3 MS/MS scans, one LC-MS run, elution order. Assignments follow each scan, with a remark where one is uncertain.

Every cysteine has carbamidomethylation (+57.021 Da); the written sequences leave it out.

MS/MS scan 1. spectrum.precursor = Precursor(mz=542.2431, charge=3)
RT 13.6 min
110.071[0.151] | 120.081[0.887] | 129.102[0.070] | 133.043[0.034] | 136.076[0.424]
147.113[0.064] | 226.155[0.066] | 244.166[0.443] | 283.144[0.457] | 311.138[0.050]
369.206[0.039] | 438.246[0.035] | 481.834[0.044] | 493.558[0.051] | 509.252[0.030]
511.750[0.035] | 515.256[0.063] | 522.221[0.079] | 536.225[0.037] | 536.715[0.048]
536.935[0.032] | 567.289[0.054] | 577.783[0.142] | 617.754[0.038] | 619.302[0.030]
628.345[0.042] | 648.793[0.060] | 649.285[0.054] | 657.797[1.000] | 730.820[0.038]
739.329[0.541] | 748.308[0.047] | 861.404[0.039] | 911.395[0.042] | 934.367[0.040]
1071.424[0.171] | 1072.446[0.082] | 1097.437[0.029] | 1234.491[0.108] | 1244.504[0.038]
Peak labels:
mz,ion
110.071,immonium H
120.081,immonium F
129.102,y1-H2O
133.043,immonium C(cam)
136.076,immonium Y
147.113,y1
226.155,y2-H2O
244.166,y2
283.144,a2
311.138,b2
438.246,y4
567.289,y5
577.783,y10++
648.793,y11-H2O++
649.285,y11-NH3++
657.797,y11++
730.820,y12-NH3++
739.329,y12++
1244.504,b10
Top candidate: FYCSRTQN[+0.9840]EGHPK
ID confidence: favoured
Next best: FYCSRTQ[+0.9840]NEGHPK (outside chance)
Too few site-determining ions to place the modification firmly.
Source protein: Peptidyl-prolyl cis-trans isomerase FKBP7 (FKBP7, Q9Y680); Measured neutral mass: 1623.707 Da

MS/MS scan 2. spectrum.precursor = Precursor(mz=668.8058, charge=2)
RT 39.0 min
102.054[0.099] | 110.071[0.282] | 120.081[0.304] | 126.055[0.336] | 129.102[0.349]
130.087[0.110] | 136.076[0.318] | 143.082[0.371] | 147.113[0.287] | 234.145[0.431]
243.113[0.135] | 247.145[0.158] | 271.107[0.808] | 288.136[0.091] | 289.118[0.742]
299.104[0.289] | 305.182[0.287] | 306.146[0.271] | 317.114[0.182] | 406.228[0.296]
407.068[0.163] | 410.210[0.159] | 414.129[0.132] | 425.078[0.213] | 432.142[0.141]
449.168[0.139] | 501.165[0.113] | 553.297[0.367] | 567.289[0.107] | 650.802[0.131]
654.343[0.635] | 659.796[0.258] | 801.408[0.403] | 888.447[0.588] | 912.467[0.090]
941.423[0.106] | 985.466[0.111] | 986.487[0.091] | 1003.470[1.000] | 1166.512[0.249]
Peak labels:
mz,ion
120.081,immonium F
129.102,y1-H2O
130.087,y1-NH3
136.076,immonium Y
143.082,a1
147.113,y1
234.145,y2
305.182,y3
306.146,a2
317.114,b2-NH3
406.228,y4
432.142,b3-NH3
449.168,b3
553.297,y5
654.343,y6
659.796,precursor-H2O++
801.408,y7
888.447,y8
985.466,y9-H2O
1003.470,y9
Top candidate: [+42.0106]-QYDSFTFTASK
ID confidence: secure
Next best: n/a
Error: -0.9 ppm; Explained intensity: 60%; Cleavages seen: 9 of 10; Source protein: Transmembrane emp24 domain-containing protein 7 (TMED7, Q9Y3B3); Measured neutral mass: 1335.597 Da

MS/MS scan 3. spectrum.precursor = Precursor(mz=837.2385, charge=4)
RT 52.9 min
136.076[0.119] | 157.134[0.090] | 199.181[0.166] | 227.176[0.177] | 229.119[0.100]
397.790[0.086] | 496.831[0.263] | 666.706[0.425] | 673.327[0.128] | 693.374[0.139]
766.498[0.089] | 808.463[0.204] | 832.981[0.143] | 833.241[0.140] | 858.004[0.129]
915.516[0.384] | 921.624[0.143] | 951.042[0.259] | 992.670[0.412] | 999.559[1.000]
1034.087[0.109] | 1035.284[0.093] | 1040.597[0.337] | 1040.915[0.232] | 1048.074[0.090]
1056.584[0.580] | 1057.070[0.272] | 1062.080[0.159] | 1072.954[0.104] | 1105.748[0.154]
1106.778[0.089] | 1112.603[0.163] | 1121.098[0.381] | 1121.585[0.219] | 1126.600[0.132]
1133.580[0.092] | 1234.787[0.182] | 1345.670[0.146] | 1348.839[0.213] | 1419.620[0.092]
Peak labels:
mz,ion
199.181,a2
227.176,b2
496.831,b10++
666.706,y19+++
808.463,y15++
832.981,precursor-NH3++++
858.004,y16++
915.516,y17++
921.624,b9
951.042,y18++
992.670,b10
999.559,y19++
1040.597,y30+++
1048.074,y20-NH3++
1056.584,y20++
1105.748,b11
1112.603,y21-NH3++
1121.098,y21++
1234.787,b12
1348.839,b13
Top candidate: LLLAARAIVAIENPADVSVISSRNTGQRAVLK
ID confidence: probable
Next best: n/a
Error: -0.2 ppm; Explained intensity: 69%; Cleavages seen: 10 of 31; Measured neutral mass: 3344.925 Da

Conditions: The analysed material came from Homo sapiens. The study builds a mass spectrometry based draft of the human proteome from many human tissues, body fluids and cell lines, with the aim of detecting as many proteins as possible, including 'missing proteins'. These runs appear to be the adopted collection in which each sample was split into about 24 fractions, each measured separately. Proteolysis: trypsin. The peptide ions were fragmented by HCD.